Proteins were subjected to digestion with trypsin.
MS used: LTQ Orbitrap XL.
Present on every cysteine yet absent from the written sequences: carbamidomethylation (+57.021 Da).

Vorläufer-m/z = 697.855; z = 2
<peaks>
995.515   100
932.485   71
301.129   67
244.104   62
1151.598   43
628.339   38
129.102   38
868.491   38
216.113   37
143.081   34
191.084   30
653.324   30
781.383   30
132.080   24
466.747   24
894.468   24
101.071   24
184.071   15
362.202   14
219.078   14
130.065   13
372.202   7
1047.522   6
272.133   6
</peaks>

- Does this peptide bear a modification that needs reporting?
  No, none.

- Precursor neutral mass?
  1393.695 Da [(m/z − 1.00728) × 2].

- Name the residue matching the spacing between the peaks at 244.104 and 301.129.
  Measured gap 57.025 versus residue mass 57.021: a match to glycine (G).

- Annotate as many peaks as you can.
  362.202 [y3 +SQK], 653.324 [y5 +YQ], 781.383 [y6 +Q], 894.468 [y7 +I], 995.515 [y8 +T], 1151.598 [y10 +GV], 244.104 [b2 +GW], 301.129 [b3 +G], 129.102 [y1-H2O], 216.113 [a2], 101.071 [imm(Q)]

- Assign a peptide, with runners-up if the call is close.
  GWGVTIQYQSQK (0.99)

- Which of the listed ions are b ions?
  b2 and b3.

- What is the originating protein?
  Lipopolysaccharide export system protein LptA (lptA, Q88P98), residues 105 to 116.

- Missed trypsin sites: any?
  There are none.